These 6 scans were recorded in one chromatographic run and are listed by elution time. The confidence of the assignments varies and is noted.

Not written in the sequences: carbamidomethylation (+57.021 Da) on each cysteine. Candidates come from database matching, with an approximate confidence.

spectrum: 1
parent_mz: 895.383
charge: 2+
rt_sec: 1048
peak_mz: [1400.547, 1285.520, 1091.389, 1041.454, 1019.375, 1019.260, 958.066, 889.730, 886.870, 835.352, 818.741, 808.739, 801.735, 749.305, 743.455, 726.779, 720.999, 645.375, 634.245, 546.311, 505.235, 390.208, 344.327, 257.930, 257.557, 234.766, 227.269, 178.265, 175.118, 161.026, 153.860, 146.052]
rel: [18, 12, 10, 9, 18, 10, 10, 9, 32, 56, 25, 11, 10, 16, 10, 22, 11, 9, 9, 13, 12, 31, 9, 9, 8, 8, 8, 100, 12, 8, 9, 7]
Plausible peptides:
  RASPAEGAGEDEDDGASR | tentative, 60%
Measured neutral mass: 1788.751 Da
Marked peaks: y1 175.118; y4 390.208; y5 505.235; y7 749.305; prec-NH3 2+ 886.870; b11 1041.454; b13 1285.520; b14 1400.547

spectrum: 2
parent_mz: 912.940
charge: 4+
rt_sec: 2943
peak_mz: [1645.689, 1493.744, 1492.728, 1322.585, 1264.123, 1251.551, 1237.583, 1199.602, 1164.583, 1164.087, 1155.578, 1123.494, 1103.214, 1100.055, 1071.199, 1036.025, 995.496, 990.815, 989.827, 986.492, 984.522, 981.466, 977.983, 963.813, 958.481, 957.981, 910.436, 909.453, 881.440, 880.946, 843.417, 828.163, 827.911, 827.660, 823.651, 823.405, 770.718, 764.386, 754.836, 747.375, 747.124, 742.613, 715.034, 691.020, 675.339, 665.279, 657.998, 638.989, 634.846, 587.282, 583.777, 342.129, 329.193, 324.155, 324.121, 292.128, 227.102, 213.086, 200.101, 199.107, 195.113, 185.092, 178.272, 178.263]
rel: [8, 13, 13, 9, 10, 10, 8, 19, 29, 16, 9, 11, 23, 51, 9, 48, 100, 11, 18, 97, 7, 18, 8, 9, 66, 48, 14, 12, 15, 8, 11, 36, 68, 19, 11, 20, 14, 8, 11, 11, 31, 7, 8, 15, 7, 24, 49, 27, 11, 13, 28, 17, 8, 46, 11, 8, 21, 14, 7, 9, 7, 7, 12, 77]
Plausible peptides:
  DPEPPEPPTYQAQGAVGPGPHEEQRPYPQGLPGR | good, 90%
Mods: none | Backbone bonds with an ion: 15 of 33 | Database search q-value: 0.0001 | Measured neutral mass: 3647.731 Da
Marked peaks: a2 185.092; internal PP 195.113; internal PT 199.107; internal QA 200.101; b2 213.086; internal PE 227.102; internal YQ 292.128; b3-H2O 324.121; internal PEP 324.155; y3 329.193; b3 342.129; internal PPTYQ 587.282; y11 2+ 634.846; y17 3+ 638.989; y18 3+ 657.998; b6 665.279; y19 3+ 691.020; y14-H2O 2+ 823.405; y31 4+ 827.660; y31 4+ isotope 827.911; y31 4+ 2nd isotope 828.163; y15 2+ 880.946; y15 2+ isotope 881.440; y16 2+ 909.453; y17 2+ 957.981; y17 2+ isotope 958.481; y18-NH3 2+ 977.983; y9 984.522; y18 2+ 986.492; y28 3+ 995.496; y19 2+ 1036.025; y21 2+ 1100.055; y31 3+ 1103.214; b10 1123.494; y22-NH3 2+ 1155.578; y22 2+ 1164.087; y22 2+ isotope 1164.583; y23 2+ 1199.602; b11 1251.551; b12 1322.585; y28 2+ 1492.728

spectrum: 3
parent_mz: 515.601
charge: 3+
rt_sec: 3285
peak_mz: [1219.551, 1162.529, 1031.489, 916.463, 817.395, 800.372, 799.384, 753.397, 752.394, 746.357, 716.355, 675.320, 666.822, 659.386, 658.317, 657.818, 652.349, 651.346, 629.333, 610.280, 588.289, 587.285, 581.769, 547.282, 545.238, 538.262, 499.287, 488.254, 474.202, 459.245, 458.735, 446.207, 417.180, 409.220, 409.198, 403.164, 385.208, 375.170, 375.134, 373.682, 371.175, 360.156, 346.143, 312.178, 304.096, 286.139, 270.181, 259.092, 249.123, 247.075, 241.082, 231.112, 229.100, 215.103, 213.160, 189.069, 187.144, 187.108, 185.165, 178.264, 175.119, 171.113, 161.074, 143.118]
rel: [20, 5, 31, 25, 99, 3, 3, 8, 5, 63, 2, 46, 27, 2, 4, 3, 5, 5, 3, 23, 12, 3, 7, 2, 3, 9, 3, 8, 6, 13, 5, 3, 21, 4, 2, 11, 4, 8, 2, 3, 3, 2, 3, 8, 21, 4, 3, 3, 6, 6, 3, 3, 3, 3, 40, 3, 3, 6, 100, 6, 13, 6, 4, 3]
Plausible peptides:
  IVIGMDVAASEFHR | firm, 99%
Mods: none | Backbone bonds with an ion: 13 of 13 | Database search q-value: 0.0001 | Measured neutral mass: 1543.781 Da
Marked peaks: internal IG-CO 143.118; internal GM-CO 161.074; internal IG 171.113; y1 175.119; a2 185.165; internal DV-CO 187.108; internal GM 189.069; b2 213.160; internal DV 215.103; internal MD 247.075; internal VIG 270.181; internal DVA 286.139; internal GMD 304.096; y2 312.178; internal MDV 346.143; y6 2+ 373.682; internal GMDV 403.164; y7 2+ 409.198; internal IGMD 417.180; y8 2+ 458.735; y3 459.245; y10 2+ 581.769; y4 588.289; y11 2+ 610.280; b6 629.333; y12-H2O 2+ 657.818; y12-H2O 2+ isotope 658.317; y12 2+ 666.822; y5 675.320; y13 2+ 716.355; y6 746.357; y7-H2O 799.384; y7-NH3 800.372; y7 817.395; y8 916.463; y9 1031.489; y10 1162.529; y11 1219.551
Probable second peptide in the scan: EFTLEFSR/2 at m/z 514.76, with y3 409.220; y4 538.262; y5 651.346; y6 752.394

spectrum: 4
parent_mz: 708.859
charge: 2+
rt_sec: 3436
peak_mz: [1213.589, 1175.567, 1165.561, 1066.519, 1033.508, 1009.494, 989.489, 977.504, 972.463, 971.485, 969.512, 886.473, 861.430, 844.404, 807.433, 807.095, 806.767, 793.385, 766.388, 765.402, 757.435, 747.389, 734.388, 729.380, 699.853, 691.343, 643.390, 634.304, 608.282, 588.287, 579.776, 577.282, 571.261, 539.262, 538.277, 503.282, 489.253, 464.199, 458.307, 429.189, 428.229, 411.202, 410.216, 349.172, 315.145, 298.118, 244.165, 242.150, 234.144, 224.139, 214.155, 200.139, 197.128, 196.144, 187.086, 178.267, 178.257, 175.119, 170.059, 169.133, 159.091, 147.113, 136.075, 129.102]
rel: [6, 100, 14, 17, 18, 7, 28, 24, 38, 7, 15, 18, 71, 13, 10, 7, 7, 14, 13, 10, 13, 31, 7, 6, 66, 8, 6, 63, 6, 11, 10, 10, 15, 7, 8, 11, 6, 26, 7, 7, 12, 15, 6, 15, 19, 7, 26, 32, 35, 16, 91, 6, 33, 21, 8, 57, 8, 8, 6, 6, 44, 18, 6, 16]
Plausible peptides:
  QIWQNLGLDDSK | firm, 99%
Mods: none | Backbone bonds with an ion: 10 of 11 | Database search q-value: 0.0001 | Measured neutral mass: 1415.703 Da
Marked peaks: y1-H2O 129.102; y1 147.113; imm(W) 159.091; a2 214.155; b2-H2O 224.139; y2 234.144; b2 242.150; internal WQ 315.145; y3 349.172; b3-H2O 410.216; b3-NH3 411.202; b3 428.229; internal WQN 429.189; y4 464.199; b4-H2O 538.277; b4-NH3 539.262; y5 577.282; y10-NH3 2+ 579.776; y10 2+ 588.287; y6 634.304; prec-H2O 2+ 699.853; y7-H2O 729.380; y7 747.389; b6-H2O 765.402; b6-NH3 766.388; y8-NH3 844.404; y8 861.430; y9-H2O 971.485; y9-NH3 972.463; y9 989.489; b10-H2O 1165.561; y10 1175.567

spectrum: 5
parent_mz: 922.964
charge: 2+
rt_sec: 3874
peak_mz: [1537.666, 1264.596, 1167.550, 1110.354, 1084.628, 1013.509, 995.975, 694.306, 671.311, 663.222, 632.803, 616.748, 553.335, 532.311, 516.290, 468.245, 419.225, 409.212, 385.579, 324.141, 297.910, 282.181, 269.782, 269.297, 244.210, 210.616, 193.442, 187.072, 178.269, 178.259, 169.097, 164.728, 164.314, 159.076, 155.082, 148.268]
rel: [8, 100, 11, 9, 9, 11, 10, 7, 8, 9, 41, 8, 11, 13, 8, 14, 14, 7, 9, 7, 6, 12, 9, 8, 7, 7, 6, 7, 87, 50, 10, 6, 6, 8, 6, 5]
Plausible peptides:
  GEIPALPPCTFTGSEIR | good, 90%
Mods: only the fixed ones | Backbone bonds with an ion: 4 of 16 | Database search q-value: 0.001 | Measured neutral mass: 1843.913 Da
Marked peaks: a2 159.076; b2 187.072; internal IPA 282.181; b5 468.245; y11 2+ 632.803; y10 1167.550; y11 1264.596

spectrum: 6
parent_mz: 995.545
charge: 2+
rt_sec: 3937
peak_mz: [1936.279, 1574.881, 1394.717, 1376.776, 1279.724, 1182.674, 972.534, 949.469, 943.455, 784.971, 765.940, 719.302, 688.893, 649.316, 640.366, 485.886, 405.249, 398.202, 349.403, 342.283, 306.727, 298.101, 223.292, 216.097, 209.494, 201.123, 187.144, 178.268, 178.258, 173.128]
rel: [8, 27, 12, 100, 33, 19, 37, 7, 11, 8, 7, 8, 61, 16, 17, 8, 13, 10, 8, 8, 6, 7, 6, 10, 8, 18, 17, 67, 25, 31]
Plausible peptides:
  SLSQPTPPPIPILSQSEAK | good, 90%
Mods: none | Backbone bonds with an ion: 7 of 18 | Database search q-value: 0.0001 | Measured neutral mass: 1989.075 Da
Marked peaks: a2 173.128; b2 201.123; internal SQ 216.097; b4-H2O 398.202; internal PPPI 405.249; y12 2+ 640.366; y6 649.316; y13 2+ 688.893; y9 972.534; y11 1182.674; y12 1279.724; y13 1376.776; y15 1574.881

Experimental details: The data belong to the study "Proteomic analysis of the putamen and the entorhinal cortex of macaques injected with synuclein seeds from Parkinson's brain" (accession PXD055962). Putamen and entorhinal cortex patches lysed in RIPA; 5 µg protein short SDS-PAGE, in-gel trypsin digestion, peptide extraction; label-free LC-MS/MS on Orbitrap Fusion Lumos. Experimental condition: organism: Papio (baboon). enzyme=trypsin. Spectra from Orbitrap Fusion Lumos, fragmentation method HCD.